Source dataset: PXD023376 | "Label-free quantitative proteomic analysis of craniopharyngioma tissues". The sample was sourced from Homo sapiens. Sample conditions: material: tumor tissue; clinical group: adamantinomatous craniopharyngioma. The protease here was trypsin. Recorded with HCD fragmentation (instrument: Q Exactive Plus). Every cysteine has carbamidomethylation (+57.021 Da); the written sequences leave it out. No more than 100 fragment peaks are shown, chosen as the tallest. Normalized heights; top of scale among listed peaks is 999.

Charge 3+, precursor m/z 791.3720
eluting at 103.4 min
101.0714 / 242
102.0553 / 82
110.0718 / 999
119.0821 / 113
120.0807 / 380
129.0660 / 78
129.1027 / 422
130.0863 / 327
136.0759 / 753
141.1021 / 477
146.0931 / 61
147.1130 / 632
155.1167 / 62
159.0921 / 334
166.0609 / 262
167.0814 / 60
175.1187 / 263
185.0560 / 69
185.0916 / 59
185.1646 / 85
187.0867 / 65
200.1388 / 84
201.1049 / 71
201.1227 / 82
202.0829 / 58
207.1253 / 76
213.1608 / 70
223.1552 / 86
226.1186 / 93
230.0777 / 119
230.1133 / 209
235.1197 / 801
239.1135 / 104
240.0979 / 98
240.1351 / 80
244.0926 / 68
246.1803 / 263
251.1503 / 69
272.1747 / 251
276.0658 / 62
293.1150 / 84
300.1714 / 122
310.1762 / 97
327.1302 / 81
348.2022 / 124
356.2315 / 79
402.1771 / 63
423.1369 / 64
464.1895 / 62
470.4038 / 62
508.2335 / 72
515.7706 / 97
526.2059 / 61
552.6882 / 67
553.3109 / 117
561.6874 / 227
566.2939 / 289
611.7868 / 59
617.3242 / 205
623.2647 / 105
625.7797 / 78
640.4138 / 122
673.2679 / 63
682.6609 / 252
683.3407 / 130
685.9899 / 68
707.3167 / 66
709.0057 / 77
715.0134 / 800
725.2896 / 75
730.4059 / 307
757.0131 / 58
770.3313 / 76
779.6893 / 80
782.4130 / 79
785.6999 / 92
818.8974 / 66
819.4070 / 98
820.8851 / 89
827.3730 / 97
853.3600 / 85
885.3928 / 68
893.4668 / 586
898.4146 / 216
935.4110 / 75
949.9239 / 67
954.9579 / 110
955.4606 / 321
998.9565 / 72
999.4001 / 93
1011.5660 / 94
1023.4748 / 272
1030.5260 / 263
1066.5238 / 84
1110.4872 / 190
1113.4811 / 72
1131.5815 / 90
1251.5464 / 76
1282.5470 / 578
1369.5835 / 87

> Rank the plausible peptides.
NDPHLCDFIETHYLNEQVK (prob. 99%)

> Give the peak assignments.
y1 (147.1130), y2 (246.1803), y5 (617.3242), y6 (730.4059), y7 (893.4668), y8 (1030.5260), y8++ (515.7706), y9 (1131.5815), y9++ (566.2939), y14++ (898.4146), y15++ (954.9579), y16++ (1023.4748), y16+++ (682.6609), y17+++ (715.0134), b2 (230.0777), b3 (327.1302), b4 (464.1895), b8 (999.4001), b15++ (935.4110), b18++ (1113.4811), y1-H2O (129.1027), y1-NH3 (130.0863), a2 (202.0829), parent-NH3+++ (785.6999), internal-PHL (348.2022), internal-THY (402.1771), internal-PHLC (508.2335), internal-HLCD (526.2059), internal-PHLCDF (770.3313), imm. Q (101.0714), imm. E (102.0553), imm. H (110.0718), imm. F (120.0807), imm. Y (136.0759)